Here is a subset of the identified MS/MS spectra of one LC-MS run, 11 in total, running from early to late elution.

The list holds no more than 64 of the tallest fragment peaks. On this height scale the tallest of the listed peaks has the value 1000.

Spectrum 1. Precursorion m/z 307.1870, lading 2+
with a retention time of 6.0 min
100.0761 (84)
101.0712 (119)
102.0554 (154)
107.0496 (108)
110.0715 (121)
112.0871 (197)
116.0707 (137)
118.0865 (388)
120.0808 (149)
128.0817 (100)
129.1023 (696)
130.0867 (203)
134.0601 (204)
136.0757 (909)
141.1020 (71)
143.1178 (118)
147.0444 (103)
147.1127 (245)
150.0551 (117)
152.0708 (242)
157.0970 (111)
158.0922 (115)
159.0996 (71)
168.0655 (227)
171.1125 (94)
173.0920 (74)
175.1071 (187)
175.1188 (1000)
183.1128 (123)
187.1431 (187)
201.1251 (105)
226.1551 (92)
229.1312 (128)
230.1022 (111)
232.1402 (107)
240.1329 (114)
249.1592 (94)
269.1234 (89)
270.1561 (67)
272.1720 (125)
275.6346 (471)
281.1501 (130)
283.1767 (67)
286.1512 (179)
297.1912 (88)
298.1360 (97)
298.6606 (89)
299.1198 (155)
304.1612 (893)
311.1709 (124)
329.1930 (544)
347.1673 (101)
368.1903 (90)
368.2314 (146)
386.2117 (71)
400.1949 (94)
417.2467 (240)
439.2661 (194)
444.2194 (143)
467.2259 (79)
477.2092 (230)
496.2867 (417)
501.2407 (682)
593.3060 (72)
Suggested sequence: KPAAAGV (high, 90%)
Modifications: none
Chemical formula: C27H48N8O8
Matched intensity: 14%
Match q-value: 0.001
Order not shown by the fragments: K1-P2
Fragment assignments:
y_1-H2O: 100.0761
y_1: 118.0865
y_2-H2O: 157.0970
y_2: 175.1071
b_2: 226.1551
b_6-NH3^2: 240.1329
b_3: 297.1912
b_4: 368.2314
b_5: 439.2661
b_6: 496.2867

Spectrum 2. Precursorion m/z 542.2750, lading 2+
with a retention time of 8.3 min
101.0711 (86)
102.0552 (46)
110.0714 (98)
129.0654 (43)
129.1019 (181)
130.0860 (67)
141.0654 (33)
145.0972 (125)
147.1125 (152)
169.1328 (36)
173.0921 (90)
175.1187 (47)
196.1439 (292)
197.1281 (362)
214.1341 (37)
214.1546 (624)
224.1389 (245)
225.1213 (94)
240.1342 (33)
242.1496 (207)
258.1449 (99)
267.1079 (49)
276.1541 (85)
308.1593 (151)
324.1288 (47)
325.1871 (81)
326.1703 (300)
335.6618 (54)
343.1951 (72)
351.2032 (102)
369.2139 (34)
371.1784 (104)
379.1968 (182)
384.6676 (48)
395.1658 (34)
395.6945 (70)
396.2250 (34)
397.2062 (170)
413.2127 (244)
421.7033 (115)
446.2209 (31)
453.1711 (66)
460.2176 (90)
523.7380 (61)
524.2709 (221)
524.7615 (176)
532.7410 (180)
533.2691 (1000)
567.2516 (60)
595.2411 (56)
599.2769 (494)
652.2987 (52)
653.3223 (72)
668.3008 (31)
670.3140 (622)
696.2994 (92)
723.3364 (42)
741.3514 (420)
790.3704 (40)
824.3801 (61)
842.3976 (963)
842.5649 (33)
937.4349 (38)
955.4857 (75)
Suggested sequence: QLTAAGEHEK (very high, 99%)
Modifications: none
Chemical formula: C45H74N14O17
Matched intensity: 76%
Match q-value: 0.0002
Order not shown by the fragments: G6-E7
Fragment assignments:
a_1: 101.0711
E immonium: 102.0552
H immonium: 110.0714
int(AG): 129.0654
y_1-H2O: 129.1019
y_1-NH3: 130.0860
int(TA-CO): 145.0972
y_1: 147.1125
int(TA): 173.0921
a_2: 214.1546
b_2-H2O: 224.1389
b_2-NH3: 225.1213
b_2: 242.1496
y_2-H2O: 258.1449
int(EH): 267.1079
y_2: 276.1541
int(GEH): 324.1288
b_3-H2O: 325.1871
b_3-NH3: 326.1703
y_6^2: 335.6618
b_3: 343.1951
y_7^2: 371.1784
int(AGEH): 395.1658
b_8-H2O^2: 395.6945
b_4-H2O: 396.2250
b_4-NH3: 397.2062
y_3: 413.2127
y_8^2: 421.7033
int(GEHE): 453.1711
b_9-H2O^2: 460.2176
precursor-H2O^2: 533.2691
y_5: 599.2769
y_6-H2O: 652.2987
b_7-H2O: 653.3223
y_6: 670.3140
y_7-H2O: 723.3364
y_7: 741.3514
y_8-H2O: 824.3801
y_8: 842.3976
b_9: 937.4349
y_9: 955.4857

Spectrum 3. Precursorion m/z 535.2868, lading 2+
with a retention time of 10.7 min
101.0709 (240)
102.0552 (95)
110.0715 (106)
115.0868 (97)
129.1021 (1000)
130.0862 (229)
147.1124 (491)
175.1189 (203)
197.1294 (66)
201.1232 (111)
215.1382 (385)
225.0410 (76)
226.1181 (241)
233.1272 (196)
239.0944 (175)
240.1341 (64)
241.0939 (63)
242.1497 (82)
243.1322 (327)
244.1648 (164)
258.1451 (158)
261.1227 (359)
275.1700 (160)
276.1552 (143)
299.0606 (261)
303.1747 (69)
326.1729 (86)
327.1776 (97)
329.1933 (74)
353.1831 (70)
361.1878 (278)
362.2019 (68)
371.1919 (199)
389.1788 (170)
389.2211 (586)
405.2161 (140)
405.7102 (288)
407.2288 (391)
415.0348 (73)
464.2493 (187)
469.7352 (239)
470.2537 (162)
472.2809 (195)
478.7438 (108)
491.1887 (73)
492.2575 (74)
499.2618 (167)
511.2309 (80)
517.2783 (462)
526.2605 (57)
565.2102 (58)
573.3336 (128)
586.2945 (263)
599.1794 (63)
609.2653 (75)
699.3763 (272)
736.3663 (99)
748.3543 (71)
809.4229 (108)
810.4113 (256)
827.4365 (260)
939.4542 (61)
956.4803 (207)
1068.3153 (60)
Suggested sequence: IEQLSHNTK (very high, 99%)
Modifications: none
Chemical formula: C45H76N14O16
Matched intensity: 47%
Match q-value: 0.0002
Order not shown by the fragments: N7-T8
Fragment assignments:
Q immonium: 101.0709
E immonium: 102.0552
H immonium: 110.0715
y_1-H2O: 129.1021
y_1-NH3: 130.0862
y_1: 147.1124
a_2: 215.1382
b_2: 243.1322
b_3-H2O: 353.1831
y_3: 362.2019
b_3: 371.1919
y_7-H2O^2: 405.2161
y_7-NH3^2: 405.7102
y_8-H2O^2: 469.7352
y_8^2: 478.7438
y_4: 499.2618
y_5: 586.2945
y_6: 699.3763
y_7-H2O: 809.4229
y_7-NH3: 810.4113
y_7: 827.4365
y_8-NH3: 939.4542
y_8: 956.4803

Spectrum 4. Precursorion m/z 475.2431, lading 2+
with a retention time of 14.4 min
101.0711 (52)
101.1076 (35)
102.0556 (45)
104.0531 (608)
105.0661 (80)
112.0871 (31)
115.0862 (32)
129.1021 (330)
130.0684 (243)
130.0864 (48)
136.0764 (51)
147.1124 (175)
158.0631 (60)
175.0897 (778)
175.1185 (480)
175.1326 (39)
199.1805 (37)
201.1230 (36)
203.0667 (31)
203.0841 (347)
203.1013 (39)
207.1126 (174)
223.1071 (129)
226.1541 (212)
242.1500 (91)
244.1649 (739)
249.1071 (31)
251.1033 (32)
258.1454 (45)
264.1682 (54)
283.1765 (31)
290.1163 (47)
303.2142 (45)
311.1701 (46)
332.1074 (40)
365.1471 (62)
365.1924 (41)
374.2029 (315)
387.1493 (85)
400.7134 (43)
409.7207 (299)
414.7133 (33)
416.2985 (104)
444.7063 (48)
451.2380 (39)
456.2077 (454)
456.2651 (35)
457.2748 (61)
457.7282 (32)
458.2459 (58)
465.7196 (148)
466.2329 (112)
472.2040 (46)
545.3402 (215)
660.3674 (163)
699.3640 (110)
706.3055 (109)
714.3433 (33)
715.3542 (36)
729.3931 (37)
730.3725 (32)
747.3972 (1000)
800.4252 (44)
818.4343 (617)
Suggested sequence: MASDEIKR (very high, 99%)
Modifications: none
Chemical formula: C38H68N12O14S
Matched intensity: 57%
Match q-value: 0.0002
Order not shown by the fragments: none
Fragment assignments:
K immonium: 101.1076
E immonium: 102.0556
M immonium: 104.0531
R-NH3 immonium: 112.0871
a_2: 175.0897
y_1: 175.1185
int(SD): 203.0667
b_2: 203.0841
y_4-H2O^2: 264.1682
b_3: 290.1163
y_2: 303.2142
int(SDE): 332.1074
y_6^2: 374.2029
y_7-H2O^2: 400.7134
y_7^2: 409.7207
y_3: 416.2985
precursor-H2O^2: 466.2329
y_4: 545.3402
y_5: 660.3674
y_6-H2O: 729.3931
y_6-NH3: 730.3725
y_6: 747.3972
y_7-H2O: 800.4252
y_7: 818.4343

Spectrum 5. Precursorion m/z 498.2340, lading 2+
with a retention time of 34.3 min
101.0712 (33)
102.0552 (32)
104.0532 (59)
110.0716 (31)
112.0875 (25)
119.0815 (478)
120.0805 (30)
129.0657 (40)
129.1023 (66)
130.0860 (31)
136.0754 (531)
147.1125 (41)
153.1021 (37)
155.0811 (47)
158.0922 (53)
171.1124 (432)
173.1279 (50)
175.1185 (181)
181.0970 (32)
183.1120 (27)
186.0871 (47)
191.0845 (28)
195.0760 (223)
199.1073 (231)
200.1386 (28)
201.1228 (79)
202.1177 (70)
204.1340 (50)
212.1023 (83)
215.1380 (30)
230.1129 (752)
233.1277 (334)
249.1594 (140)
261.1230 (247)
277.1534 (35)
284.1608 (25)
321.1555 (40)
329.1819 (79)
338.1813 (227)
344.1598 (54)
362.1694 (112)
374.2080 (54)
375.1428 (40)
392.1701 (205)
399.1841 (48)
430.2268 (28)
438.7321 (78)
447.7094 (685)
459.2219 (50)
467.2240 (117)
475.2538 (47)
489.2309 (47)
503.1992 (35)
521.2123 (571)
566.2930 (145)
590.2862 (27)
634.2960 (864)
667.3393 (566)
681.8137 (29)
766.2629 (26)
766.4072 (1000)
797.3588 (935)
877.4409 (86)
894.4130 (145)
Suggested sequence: TPYLEC(+57.02)GR (very high, 99%)
Modifications: carbamidomethylation on C6
Chemical formula: C42H66N12O14S
Matched intensity: 56%
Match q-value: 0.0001
Order not shown by the fragments: C6-G7
Fragment assignments:
E immonium: 102.0552
R-NH3 immonium: 112.0875
Y immonium: 136.0754
y_1-NH3: 158.0922
a_2: 171.1124
y_1: 175.1185
b_2-H2O: 181.0970
b_2: 199.1073
int(PY-CO): 233.1277
int(YL-CO): 249.1594
int(PY): 261.1230
int(YL): 277.1534
b_3-H2O: 344.1598
b_3: 362.1694
int(PYL): 374.2080
y_3-NH3: 375.1428
y_3: 392.1701
y_6^2: 399.1841
y_7^2: 447.7094
b_4: 475.2538
precursor-H2O^2: 489.2309
y_4-H2O: 503.1992
y_4: 521.2123
y_5: 634.2960
y_6: 797.3588
y_7: 894.4130
Likely co-fragmented peptide: TQVTVEYR, charge 2, m/z 498.26; its peaks: b_2 230.1129, b_3 329.1819, y_2 338.1813, b_4 430.2268, y_3 467.2240, y_4 566.2930, y_5 667.3393, y_6 766.4072

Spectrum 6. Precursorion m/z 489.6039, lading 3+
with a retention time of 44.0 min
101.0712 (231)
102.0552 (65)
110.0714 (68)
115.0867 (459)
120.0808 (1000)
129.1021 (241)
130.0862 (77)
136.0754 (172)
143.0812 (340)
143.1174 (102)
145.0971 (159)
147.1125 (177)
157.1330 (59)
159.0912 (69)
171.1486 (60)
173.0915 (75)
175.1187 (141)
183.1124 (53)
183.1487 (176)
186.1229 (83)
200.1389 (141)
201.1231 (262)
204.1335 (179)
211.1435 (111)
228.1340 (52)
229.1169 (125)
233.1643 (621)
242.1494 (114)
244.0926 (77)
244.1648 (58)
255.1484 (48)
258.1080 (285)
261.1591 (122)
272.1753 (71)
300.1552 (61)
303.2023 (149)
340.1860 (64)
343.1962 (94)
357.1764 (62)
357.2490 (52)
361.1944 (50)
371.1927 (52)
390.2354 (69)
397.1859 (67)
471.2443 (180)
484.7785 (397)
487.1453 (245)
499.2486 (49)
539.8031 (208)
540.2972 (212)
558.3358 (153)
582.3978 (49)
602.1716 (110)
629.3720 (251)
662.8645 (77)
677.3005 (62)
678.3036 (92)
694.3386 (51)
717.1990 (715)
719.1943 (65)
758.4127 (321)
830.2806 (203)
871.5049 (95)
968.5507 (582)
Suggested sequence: AADLQPLEAGTRPK (very high, 99%)
Modifications: none
Chemical formula: C63H107N19O21
Matched intensity: 42%
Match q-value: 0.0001
Order not shown by the fragments: G10-R12
Fragment assignments:
Q immonium: 101.0712
E immonium: 102.0552
a_2: 115.0867
y_1-H2O: 129.1021
y_1-NH3: 130.0862
b_2: 143.0812
y_1: 147.1125
y_2: 244.1648
b_3: 258.1080
int(ADL): 300.1552
int(PLE): 340.1860
a_4: 343.1962
int(DLQ): 357.1764
b_4: 371.1927
y_9^2: 484.7785
b_5: 499.2486
y_10-H2O^2: 539.8031
y_10-NH3^2: 540.2972
y_5: 558.3358
y_6: 629.3720
y_12^2: 662.8645
y_7: 758.4127
y_8: 871.5049
y_9: 968.5507

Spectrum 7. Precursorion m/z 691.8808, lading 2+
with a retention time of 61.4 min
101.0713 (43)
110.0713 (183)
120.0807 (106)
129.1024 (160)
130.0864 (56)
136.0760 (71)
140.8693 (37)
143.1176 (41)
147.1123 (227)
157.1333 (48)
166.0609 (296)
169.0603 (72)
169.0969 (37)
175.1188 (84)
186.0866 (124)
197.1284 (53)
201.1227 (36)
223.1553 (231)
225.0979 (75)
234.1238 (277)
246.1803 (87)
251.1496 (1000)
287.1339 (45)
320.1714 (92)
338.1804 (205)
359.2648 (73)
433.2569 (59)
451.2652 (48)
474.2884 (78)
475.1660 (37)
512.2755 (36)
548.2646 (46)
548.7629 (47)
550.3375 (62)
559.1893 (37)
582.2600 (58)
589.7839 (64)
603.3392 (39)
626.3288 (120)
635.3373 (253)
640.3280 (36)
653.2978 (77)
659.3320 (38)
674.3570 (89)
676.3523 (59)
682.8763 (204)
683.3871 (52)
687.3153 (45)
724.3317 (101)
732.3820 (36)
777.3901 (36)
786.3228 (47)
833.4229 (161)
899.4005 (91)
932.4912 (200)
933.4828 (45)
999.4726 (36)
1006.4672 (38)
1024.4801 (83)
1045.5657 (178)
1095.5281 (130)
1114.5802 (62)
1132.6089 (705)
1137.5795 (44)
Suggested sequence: LHSLVTEEDLVK (very high, 99%)
Modifications: none
Chemical formula: C61H103N15O21
Matched intensity: 65%
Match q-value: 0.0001
Order not shown by the fragments: none
Fragment assignments:
H immonium: 110.0713
y_1-H2O: 129.1024
y_1-NH3: 130.0864
y_1: 147.1123
int(SL): 201.1227
a_2: 223.1553
int(HS): 225.0979
y_2: 246.1803
b_2: 251.1496
b_3-H2O: 320.1714
b_3: 338.1804
y_3: 359.2648
b_4-H2O: 433.2569
b_4: 451.2652
y_4: 474.2884
int(TEED): 475.1660
b_5: 550.3375
y_5: 603.3392
y_11-H2O^2: 626.3288
y_11^2: 635.3373
precursor-H2O^2: 682.8763
y_6: 732.3820
y_7: 833.4229
y_8: 932.4912
b_9: 1024.4801
y_9: 1045.5657
y_10: 1132.6089
b_10: 1137.5795

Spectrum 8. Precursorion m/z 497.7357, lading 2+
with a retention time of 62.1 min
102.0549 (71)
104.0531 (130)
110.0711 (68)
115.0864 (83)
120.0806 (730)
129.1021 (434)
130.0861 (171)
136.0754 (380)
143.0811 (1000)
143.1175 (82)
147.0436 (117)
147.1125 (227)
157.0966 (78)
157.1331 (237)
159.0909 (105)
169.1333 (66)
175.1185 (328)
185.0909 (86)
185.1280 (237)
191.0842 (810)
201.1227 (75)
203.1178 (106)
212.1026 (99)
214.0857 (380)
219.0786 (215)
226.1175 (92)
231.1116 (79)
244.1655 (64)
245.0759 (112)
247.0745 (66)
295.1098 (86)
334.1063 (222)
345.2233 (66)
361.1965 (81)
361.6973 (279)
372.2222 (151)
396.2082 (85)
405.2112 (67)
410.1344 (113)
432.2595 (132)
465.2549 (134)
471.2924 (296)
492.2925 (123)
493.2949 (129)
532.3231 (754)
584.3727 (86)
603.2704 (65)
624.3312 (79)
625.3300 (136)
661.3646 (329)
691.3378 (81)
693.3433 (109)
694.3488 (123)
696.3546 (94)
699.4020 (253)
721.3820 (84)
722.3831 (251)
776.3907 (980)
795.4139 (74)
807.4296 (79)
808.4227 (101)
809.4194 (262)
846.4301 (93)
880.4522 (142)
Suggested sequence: SMDEPFLR (very high, 98%)
Modifications: none
Chemical formula: C43H67N11O14S
Matched intensity: 36%
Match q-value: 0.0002
Order not shown by the fragments: S1-M2, P5-L7
Fragment assignments:
E immonium: 102.0549
M immonium: 104.0531
F immonium: 120.0806
y_1: 175.1185
a_2: 191.0842
b_2: 219.0786
b_3: 334.1063
y_4: 532.3231
y_5: 661.3646
y_6: 776.3907

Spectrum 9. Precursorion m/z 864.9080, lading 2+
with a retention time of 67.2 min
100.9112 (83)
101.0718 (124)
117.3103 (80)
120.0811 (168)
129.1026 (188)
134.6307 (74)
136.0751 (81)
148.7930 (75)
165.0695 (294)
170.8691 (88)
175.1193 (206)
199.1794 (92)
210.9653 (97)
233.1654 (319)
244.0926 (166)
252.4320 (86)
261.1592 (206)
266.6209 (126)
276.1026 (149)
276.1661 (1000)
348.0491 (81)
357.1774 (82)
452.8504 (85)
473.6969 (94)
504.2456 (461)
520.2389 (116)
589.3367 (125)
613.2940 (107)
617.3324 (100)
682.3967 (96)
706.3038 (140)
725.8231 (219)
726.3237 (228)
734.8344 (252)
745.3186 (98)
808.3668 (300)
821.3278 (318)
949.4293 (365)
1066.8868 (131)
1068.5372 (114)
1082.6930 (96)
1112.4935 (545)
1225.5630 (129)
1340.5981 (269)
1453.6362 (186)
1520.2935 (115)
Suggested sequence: LFQDIYKDADEDTR (very high, 99%)
Modifications: none
Chemical formula: C75H113N19O28
Matched intensity: 73%
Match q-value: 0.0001
Order not shown by the fragments: A9-D10, E11-D12
Fragment assignments:
Q immonium: 101.0718
F immonium: 120.0811
Y immonium: 136.0751
y_1: 175.1193
a_2: 233.1654
int(QD): 244.0926
b_2: 261.1592
y_2: 276.1661
int(QDI): 357.1774
b_4: 504.2456
y_4: 520.2389
a_5: 589.3367
y_10^2: 613.2940
b_5: 617.3324
y_6: 706.3038
y_12-H2O^2: 725.8231
y_12-NH3^2: 726.3237
y_12^2: 734.8344
y_13^2: 808.3668
y_7: 821.3278
y_8: 949.4293
y_9: 1112.4935
y_10: 1225.5630
y_11: 1340.5981
b_12: 1453.6362

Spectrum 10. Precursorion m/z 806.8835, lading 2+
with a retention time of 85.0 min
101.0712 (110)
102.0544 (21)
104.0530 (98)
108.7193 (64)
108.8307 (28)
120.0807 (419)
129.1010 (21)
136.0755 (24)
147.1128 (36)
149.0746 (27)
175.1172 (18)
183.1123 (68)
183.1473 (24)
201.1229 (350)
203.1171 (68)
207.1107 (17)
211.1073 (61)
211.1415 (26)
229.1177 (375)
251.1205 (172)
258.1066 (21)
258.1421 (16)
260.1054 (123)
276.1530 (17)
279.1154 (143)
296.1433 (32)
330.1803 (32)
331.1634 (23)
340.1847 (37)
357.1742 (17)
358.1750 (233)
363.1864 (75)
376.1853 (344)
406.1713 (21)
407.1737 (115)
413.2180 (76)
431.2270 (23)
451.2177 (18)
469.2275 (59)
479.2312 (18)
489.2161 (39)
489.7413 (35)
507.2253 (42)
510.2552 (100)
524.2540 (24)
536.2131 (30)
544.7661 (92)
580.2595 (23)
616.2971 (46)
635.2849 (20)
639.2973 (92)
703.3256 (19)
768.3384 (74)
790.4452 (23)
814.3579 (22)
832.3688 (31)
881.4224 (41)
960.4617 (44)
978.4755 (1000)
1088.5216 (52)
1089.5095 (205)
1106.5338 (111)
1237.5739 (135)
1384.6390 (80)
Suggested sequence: EVFMQPLEEFSEK (very high, 99%)
Modifications: none
Chemical formula: C73H109N15O24S
Matched intensity: 88%
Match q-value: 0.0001
Order not shown by the fragments: E1-V2
Fragment assignments:
Q immonium: 101.0712
a_1: 102.0544
M immonium: 104.0530
F immonium: 120.0807
y_1-H2O: 129.1010
y_1: 147.1128
int(PL-CO): 183.1473
a_2: 201.1229
b_2-H2O: 211.1073
int(PL): 211.1415
b_2: 229.1177
int(FM-CO): 251.1205
y_2-H2O: 258.1421
int(MQ): 260.1054
y_2: 276.1530
int(FM): 279.1154
int(PLE): 340.1847
b_3-H2O: 358.1750
y_3: 363.1864
b_3: 376.1853
int(FMQ): 407.1737
int(PLEE): 469.2275
a_4: 479.2312
b_4-H2O: 489.2161
y_8^2: 489.7413
b_4: 507.2253
y_4: 510.2552
y_9-H2O^2: 544.7661
int(PLEEF): 616.2971
b_5: 635.2849
y_5: 639.2973
int(PLEEFS): 703.3256
y_6: 768.3384
y_7: 881.4224
y_8-H2O: 960.4617
y_8: 978.4755
y_9-H2O: 1088.5216
y_9-NH3: 1089.5095
y_9: 1106.5338
y_10: 1237.5739
y_11: 1384.6390

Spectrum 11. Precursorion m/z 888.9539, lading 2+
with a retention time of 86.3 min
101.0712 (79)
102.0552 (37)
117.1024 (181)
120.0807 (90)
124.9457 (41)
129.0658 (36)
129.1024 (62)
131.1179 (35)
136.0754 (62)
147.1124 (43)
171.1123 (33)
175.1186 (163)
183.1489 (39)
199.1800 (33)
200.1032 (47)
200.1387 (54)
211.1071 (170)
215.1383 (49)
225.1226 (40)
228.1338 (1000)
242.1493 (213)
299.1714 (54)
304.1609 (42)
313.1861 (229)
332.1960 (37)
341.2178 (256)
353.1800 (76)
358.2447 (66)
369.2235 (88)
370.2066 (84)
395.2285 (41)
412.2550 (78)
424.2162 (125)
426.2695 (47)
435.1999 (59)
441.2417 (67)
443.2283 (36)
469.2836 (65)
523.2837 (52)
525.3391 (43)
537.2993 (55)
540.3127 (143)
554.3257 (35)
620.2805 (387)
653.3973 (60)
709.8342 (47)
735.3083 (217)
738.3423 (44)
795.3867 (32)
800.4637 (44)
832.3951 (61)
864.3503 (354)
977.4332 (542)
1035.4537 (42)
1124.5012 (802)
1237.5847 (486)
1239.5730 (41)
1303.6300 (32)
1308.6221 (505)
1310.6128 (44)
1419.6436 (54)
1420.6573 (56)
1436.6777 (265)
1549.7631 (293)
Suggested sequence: VQLQALFLEDGQMER (very high, 99%)
Modifications: none
Chemical formula: C77H125N21O25S
Matched intensity: 80%
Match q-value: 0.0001
Order not shown by the fragments: V1-Q2, G11-Q12
Fragment assignments:
Q immonium: 101.0712
E immonium: 102.0552
F immonium: 120.0807
y_1: 175.1186
int(QA): 200.1032
a_2: 200.1387
b_2-NH3: 211.1071
b_2: 228.1338
int(QL): 242.1493
y_2: 304.1609
int(LQA): 313.1861
int(ALF): 332.1960
b_3: 341.2178
int(QLQ): 370.2066
int(LQAL): 426.2695
y_3: 435.1999
int(QLQA): 441.2417
b_5-NH3: 523.2837
b_5: 540.3127
y_5: 620.2805
b_6: 653.3973
y_12-H2O^2: 709.8342
y_6: 735.3083
b_7: 800.4637
y_7: 864.3503
y_8: 977.4332
y_9: 1124.5012
y_10: 1237.5847
y_11: 1308.6221
y_12-NH3: 1419.6436
y_12-NH3 iso1: 1420.6573
y_12: 1436.6777
y_13: 1549.7631

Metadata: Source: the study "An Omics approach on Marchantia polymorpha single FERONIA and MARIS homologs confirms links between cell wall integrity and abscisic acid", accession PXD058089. Organism: Marchantia polymorpha. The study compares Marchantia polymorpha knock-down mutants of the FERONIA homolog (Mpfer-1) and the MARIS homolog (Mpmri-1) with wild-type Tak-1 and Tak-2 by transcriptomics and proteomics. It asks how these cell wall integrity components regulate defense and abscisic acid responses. The sample: run type: fraction series; material: thallus with rhizoids; pooled conditions: Tak-1, Tak-2, Mpfer-1, Mpmri-1; extract: strong cation exchange fractionation; fraction: SCX fraction 7. The proteins were cleaved with trypsin. The instrument in this experiment was Q Exactive Plus; ions were fragmented by HCD.